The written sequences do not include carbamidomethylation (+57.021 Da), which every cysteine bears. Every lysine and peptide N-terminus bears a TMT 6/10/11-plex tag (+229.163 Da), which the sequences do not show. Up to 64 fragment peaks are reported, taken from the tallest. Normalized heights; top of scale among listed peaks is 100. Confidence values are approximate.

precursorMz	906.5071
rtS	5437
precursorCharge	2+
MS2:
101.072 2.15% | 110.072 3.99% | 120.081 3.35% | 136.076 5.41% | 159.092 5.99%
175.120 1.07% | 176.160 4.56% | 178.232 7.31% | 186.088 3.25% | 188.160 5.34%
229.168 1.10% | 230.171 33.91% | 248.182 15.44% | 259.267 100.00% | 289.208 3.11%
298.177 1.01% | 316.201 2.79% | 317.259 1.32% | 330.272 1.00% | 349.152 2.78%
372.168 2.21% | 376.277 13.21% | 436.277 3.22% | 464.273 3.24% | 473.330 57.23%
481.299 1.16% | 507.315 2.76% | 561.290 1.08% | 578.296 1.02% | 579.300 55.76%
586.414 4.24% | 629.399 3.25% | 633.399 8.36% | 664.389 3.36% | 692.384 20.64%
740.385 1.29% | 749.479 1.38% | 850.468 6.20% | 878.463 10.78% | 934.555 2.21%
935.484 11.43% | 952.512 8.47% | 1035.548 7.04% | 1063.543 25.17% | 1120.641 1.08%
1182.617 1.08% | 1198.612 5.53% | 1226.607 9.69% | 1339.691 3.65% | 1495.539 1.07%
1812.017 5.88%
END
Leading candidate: SFDLWGQYIPK
Est. probability: 99%
Next best: none close
Modifications: only the fixed ones; Calculated monoisotopic mass: 1811.0024 Da; Precursor error: -1.5 ppm; Cleavages seen: 9 of 10; Observed mass: 1811.000 Da; Order not fixed by the main ion series: S1-F2
Peak assignments: 101.072 is Q immonium, 120.081 is F immonium, 136.076 is Y immonium, 159.092 is W immonium, 186.088 is int(GQ), 230.171 is cleaved tag, 289.208 is a1, 349.152 is int(GQY), 372.168 is int(WGQ), 376.277 is y1, 436.277 is a2, 464.273 is b2, 473.330 is y2, 561.290 is b3-H2O, 579.300 is b3, 586.414 is y3, 664.389 is a4, 692.384 is b4, 749.479 is y4, 850.468 is a5, 878.463 is b5, 934.555 is y6, 935.484 is b6, 1035.548 is a7, 1063.543 is b7, 1120.641 is y7, 1198.612 is a8, 1226.607 is b8, 1339.691 is b9, 1812.017 is precursor

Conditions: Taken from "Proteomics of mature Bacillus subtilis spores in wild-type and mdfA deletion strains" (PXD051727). Sample from Bacillus subtilis PY79. Protein digestion was performed with trypsin. Instrument | Orbitrap Fusion.